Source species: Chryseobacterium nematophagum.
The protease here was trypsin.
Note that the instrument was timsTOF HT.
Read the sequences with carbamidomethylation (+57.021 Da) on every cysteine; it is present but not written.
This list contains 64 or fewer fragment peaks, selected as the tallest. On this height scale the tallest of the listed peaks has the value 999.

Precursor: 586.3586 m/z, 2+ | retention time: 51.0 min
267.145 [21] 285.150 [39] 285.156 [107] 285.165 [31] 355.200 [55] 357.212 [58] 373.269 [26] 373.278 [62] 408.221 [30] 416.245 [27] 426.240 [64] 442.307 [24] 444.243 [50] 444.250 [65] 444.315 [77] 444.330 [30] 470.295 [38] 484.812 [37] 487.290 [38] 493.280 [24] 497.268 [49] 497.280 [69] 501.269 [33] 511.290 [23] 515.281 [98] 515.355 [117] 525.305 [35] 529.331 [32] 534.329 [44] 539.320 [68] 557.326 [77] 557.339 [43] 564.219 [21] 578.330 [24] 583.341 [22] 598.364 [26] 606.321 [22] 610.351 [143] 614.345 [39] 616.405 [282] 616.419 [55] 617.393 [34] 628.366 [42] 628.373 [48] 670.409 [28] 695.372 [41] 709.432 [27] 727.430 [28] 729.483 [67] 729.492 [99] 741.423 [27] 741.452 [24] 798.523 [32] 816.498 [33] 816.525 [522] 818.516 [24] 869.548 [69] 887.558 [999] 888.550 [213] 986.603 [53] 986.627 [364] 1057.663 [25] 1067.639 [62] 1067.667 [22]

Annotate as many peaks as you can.
267.145  b3-18
285.156  b3
357.212  ITAA internal
373.278  y3
444.315  y4
484.812  y10-18^2+
515.355  y5
529.331  y11^2+
616.405  y6
729.483  y7
798.523  y8-18
816.525  y8
869.548  y9-18
887.558  y9
986.627  y10
1057.663  y11

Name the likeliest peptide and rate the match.
NAVASITAALLK
Conf.: very strong, 99%

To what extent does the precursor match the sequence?
The calculated m/z comes out at 586.3559, for an error of +4.6 ppm.

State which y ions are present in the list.
y3, y4, y5, y6, y7, y8, y9, y10 and y11.

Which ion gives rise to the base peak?
Identity of m/z 887.558: y9 - the last 9 residues (ASITAALLK), charge 1+.

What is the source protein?
Insulinase family protein (D1632_17965, A0A3M7L9G8), residues 531 to 542.